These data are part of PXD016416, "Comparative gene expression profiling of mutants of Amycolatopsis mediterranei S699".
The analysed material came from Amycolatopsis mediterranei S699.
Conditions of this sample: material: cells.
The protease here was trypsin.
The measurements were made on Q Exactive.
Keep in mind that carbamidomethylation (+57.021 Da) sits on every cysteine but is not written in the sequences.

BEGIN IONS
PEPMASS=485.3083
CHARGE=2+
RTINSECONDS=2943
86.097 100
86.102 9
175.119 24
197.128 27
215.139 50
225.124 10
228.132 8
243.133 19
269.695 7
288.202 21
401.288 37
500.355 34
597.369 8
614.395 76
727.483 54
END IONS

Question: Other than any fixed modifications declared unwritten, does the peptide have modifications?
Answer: Negative.

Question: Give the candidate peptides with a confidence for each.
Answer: ELLNVLLR, probability 99%

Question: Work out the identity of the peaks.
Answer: 175.119 y1 +R, 288.202 y2 +L, 401.288 y3 +L, 500.355 y4 +V, 614.395 y5 +N, 727.483 y6 +L, 243.133 b2 +EL, 597.369 y5-NH3, 225.124 b2-H2O, 215.139 a2, 228.132 internal-LN, 86.097 imm(L/I)

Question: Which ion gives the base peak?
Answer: The peak at m/z 86.097 is assigned to imm(L/I), which represents the immonium ion of leucine or isoleucine.

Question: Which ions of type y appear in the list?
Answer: y1, y2, y3, y4, y5 and y6.

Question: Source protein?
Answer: ATPase (RAM_43965, A0A9R0P6T5), residues 406 to 413.

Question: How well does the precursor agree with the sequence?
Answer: Referenced to the computed m/z of 485.3082, the error is +0.2 ppm.